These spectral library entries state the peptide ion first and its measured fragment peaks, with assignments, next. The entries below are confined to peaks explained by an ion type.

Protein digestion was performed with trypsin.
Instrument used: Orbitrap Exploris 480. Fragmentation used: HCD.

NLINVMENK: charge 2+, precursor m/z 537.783
(129.102 0.217) y1-18; (147.112 0.100) y1; (200.139 1.000) a2; (228.134 0.412) b2; (244.129 0.043) y2-17
(261.155 0.245) y2; (327.202 0.105) INV internal; (341.219 0.114) b3; (345.160 0.041) NVM internal; (372.186 0.131) y3-18
(390.199 0.116) y3; (474.203 0.045) NVME internal; (521.238 0.215) y4; (620.306 0.102) y5; (717.323 0.059) y6-17
(734.349 0.271) y6; (847.430 0.253) y7
Est. probability: 0.99

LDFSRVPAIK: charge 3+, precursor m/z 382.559
(120.080 0.270) immonium F; (129.102 0.645) y1-18; (129.114 0.033) immonium R; (130.086 0.820) y1-17; (141.102 0.035) PA-28 internal
(147.112 1.000) y1; (169.097 0.101) PA internal; (201.123 0.237) a2; (229.118 0.155) b2; (235.107 0.242) FS internal
(242.185 0.037) y2-18; (260.196 0.204) y2; (263.102 0.057) DF internal; (282.181 0.037) PAI internal; (331.232 0.044) y3
(385.748 0.084) y7^2; (391.209 0.084) FSR internal; (428.284 0.121) y4; (459.280 0.385) y8^2; (490.277 0.061) FSRV internal
(506.234 0.162) DFSR internal; (507.781 0.025) y9-18^2; (508.285 0.029) y9-17^2; (516.793 0.478) y9^2; (527.350 0.026) y5
(619.319 0.051) b5; (683.460 0.026) y6; (753.462 0.056) y7-17; (770.485 0.106) y7; (858.480 0.539) a8
(886.476 0.326) b8
Est. probability: 0.99

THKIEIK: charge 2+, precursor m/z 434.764
(110.071 0.338) immonium H; (129.101 1.000) y1-18; (130.086 0.356) y1-17; (147.112 0.510) y1; (211.120 0.074) a2
(221.102 0.046) b2-18; (239.113 0.419) b2; (242.185 0.050) y2-18; (243.133 0.049) IE internal; (260.195 0.249) y2
(266.159 0.046) HK internal; (371.229 0.145) y3-18; (384.241 0.221) y6^2; (389.235 0.048) y3; (462.281 0.045) b4-18
(484.309 0.048) y4-18; (502.323 0.130) y4; (508.286 0.051) HKIE internal; (609.332 0.169) b5; (630.416 0.325) y5
(722.416 0.045) b6
Est. probability: 0.99